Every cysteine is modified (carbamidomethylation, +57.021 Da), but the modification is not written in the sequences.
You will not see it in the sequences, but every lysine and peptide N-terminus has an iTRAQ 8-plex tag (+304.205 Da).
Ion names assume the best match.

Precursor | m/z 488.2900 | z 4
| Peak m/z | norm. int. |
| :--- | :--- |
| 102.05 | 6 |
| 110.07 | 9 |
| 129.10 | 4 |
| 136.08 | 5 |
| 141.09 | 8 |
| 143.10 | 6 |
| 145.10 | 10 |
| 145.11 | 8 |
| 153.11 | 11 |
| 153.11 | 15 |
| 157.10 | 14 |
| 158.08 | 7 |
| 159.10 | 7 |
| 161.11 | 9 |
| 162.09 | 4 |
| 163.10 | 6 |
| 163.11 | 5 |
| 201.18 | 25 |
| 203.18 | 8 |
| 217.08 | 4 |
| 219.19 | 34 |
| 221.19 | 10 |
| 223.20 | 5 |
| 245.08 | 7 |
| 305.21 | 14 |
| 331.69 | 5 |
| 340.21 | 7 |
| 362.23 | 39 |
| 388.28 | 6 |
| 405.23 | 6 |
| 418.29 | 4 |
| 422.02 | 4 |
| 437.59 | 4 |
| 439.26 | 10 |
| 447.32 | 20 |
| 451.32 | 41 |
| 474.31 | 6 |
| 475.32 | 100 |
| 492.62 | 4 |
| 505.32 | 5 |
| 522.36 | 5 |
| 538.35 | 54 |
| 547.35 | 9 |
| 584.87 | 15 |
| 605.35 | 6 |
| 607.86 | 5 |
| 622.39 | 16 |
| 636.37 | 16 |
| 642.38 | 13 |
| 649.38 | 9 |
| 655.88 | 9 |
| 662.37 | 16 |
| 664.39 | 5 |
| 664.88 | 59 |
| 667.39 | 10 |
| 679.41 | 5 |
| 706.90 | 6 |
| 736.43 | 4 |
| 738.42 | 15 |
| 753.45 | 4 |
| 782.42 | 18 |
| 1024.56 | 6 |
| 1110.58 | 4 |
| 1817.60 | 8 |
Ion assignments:
- y1 +K, 451.32
- y2 +S, 538.35
- y3 +E, 667.39
- y4 +D, 782.42
- y5++ +K, 607.86
- y6++ +G, 636.37
- y7++ +G, 664.88
- y8++ +F, 738.42
- y8+++, 492.62
- b1 +G, 362.23
- b2 +L, 475.32
- b3 +F, 622.39
- b4 +G, 679.41
- b5 +G, 736.43
- b6++ +K, 584.87
- b7++ +D, 642.38
- b8++ +E, 706.90
- y3-H2O, 649.38
- y7-H2O++, 655.88
- a2, 447.32
- internal ES, 217.08
- internal DE, 245.08
- internal GGK, 547.35
- internal GKD, 605.35
- internal GGKD, 662.37
- imm(E), 102.05
- tag ion, 305.21
Proposed peptide: GLFGGKDESK (prob. 0.99)
Modified residues: only the fixed ones; Chemical formula: C66[13C]21H144N21[15N]3O25; Monoisotopic mass: 1949.1350 Da; Observed mass: 1949.131 Da

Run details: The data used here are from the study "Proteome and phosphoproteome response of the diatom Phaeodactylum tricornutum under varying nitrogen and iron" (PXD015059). The sample is from Phaeodactylum tricornutum. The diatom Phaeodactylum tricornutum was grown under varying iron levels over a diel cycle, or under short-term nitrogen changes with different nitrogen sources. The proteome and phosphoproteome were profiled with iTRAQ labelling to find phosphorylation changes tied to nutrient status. Recorded for this sample: material: cells; fraction: fraction 2. Source instrument: LTQ Orbitrap Velos.